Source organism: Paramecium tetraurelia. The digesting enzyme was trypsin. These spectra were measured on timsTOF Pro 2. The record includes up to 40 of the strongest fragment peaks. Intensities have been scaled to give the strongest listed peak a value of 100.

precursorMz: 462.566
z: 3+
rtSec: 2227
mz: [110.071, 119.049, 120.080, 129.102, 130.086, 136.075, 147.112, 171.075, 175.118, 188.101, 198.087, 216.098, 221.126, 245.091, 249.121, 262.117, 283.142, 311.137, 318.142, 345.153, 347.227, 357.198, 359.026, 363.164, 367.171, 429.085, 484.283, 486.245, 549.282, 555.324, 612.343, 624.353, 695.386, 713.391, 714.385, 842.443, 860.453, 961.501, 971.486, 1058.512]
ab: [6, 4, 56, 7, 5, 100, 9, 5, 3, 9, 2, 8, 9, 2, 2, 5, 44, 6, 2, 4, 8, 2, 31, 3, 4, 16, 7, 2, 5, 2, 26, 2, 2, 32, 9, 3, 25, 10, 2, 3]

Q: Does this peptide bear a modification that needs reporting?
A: None to report.

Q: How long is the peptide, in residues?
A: The peptide has 12 residues.

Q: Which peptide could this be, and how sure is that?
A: YFNTFTGAHSLK (very strong, 99%)

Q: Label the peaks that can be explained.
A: {"147.112": "y1 +K", "347.227": "y3 +SL", "484.283": "y4 +H", "555.324": "y5 +A", "612.343": "y6 +G", "713.391": "y7 +T", "357.198": "y7++", "860.453": "y8 +F", "961.501": "y9 +T", "311.137": "b2 +YF", "129.102": "y1-H2O", "130.086": "y1-NH3", "695.386": "y7-H2O", "842.443": "y8-H2O", "1058.512": "y10-NH3", "283.142": "a2", "188.101": "internal NT-CO", "198.087": "internal NT-H2O", "216.098": "internal NT", "221.126": "internal TF-CO", "249.121": "internal TF", "262.117": "internal FN", "345.153": "internal FNT-H2O", "363.164": "internal FNT", "367.171": "internal TGAH", "110.071": "H immonium", "120.080": "F immonium", "136.075": "Y immonium"}

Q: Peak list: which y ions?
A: y1, y3, y4, y5, y6, y7, y8 and y9.